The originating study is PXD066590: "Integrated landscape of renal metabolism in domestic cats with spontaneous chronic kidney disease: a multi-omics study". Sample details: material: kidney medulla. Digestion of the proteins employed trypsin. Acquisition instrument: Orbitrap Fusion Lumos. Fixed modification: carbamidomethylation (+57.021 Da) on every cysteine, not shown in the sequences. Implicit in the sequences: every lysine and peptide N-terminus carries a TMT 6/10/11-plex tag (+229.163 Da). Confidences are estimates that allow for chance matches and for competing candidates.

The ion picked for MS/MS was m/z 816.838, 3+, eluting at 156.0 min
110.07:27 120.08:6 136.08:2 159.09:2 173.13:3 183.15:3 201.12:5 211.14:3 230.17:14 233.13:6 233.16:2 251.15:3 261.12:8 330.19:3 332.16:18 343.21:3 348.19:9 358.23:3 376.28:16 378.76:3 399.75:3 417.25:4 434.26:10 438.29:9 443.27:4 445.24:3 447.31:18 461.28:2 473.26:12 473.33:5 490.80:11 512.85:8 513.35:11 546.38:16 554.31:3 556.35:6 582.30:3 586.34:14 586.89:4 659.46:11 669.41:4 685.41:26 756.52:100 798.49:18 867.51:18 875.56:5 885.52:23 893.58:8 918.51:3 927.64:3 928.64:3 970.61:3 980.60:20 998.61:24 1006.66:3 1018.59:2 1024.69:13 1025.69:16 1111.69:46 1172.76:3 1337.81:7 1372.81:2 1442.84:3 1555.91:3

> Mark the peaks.
376.28: y1 +K; 447.31: y2 +A; 546.38: y3 +V; 659.46: y4 +L; 756.52: y5 +P; 378.76: y5++; 893.58: y6 +H; 1006.66: y7 +L; 1337.81: y10 +PYA; 669.41: y10++; 358.23: b1 +Q; 473.26: b2 +D; 586.34: b3 +L; 685.41: b4 +V; 798.49: b5 +I; 885.52: b6 +S; 998.61: b7 +L; 1111.69: b8 +L; 1442.84: b11 +PYA; 867.51: b6-H2O; 980.60: b7-H2O; 970.61: a7; 173.13: internal IS-CO; 183.15: internal LP-CO; 201.12: internal IS; 211.14: internal LP; 233.13: internal PY-CO; 251.15: internal LH; 261.12: internal PY; 332.16: internal PYA; 348.19: internal YAL; 445.24: internal LPYA; 582.30: internal PYALH; 110.07: H immonium; 136.08: Y immonium; 230.17: tag ion

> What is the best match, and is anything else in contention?
QDLVISLLPYALHPLVAK (prob. 99%)